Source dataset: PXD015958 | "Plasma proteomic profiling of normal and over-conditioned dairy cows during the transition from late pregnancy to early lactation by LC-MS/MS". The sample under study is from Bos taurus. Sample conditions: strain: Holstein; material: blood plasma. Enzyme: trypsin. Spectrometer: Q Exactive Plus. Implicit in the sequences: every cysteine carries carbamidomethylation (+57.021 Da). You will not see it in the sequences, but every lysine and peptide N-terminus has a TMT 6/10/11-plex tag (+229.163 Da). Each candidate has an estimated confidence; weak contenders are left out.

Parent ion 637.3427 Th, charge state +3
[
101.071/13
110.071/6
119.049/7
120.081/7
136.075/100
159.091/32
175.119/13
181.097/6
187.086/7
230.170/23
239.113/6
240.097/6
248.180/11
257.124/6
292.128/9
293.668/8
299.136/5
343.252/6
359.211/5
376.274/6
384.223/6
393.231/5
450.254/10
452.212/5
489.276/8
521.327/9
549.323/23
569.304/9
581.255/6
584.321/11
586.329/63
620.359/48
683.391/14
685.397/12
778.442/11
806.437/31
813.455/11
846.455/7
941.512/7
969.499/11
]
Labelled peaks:
  101.071 imm. Q
  136.075 imm. Y
  159.091 imm. W
  175.119 y1
  230.170 cleaved tag
  257.124 internal-QQ
  292.128 internal-YQ
  293.668 y6 2+
  299.136 internal-PGSG
  393.231 b1
  489.276 y5
  569.304 y6-NH3
  586.329 y6
  620.359 b4
  685.397 y7
  778.442 a5
  806.437 b5
  813.455 y8
  941.512 y9
  969.499 b6
Shortlist: {"YAVGWYQQVPGSGLR": "near certain"}
Mods: only the fixed ones; Mass error: +0.7 ppm; Intensity explained: 72%; Bonds covered: 9 of 14; Measured neutral mass: 1909.006 Da; Peptide ends: one end was not made by the enzyme